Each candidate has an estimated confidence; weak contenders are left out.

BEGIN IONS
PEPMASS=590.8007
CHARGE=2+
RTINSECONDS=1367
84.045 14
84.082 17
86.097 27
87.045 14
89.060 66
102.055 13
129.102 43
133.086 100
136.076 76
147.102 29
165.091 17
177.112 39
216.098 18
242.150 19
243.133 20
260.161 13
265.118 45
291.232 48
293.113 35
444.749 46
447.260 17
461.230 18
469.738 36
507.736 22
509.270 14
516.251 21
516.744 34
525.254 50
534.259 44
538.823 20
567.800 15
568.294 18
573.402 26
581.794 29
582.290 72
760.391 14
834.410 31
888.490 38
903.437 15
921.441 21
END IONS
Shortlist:
1. YEKRQESQL | 0.99
Mods: none; Molecular formula: C50H81N15O18; Mass error: -1.3 ppm
Peak annotations: 84.045 (imm. E-H2O), 84.082 (imm. K-NH3), 86.097 (imm. L/I), 102.055 (imm. E), 136.076 (imm. Y), 216.098 (int SQ), 242.150 (y2-H2O), 243.133 (y2-NH3), 260.161 (y2), 265.118 (a2), 293.113 (b2), 444.749 (y7^2), 509.270 (y8^2), 516.251 (b8-H2O^2), 516.744 (b8-NH3^2), 525.254 (b8^2), 581.794 (parent-H2O^2), 582.290 (parent-NH3^2), 760.391 (y6), 834.410 (b6), 888.490 (y7), 903.437 (b7-H2O), 921.441 (b7)

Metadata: organism=Homo sapiens. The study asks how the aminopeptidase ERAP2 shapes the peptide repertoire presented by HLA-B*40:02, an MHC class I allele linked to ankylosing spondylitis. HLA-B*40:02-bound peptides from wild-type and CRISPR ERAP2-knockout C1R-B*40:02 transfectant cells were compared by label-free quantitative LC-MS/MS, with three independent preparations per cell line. Sample conditions: strain: HMy2.C1R transfected with HLA-B*40:02; material: B lymphoblastoid cells; extract: HLA class I-bound peptides (W6/32 immunoaffinity, acid elution). Protease treatment was omitted before the peptides were measured. Instrument and fragmentation method: Q Exactive, HCD.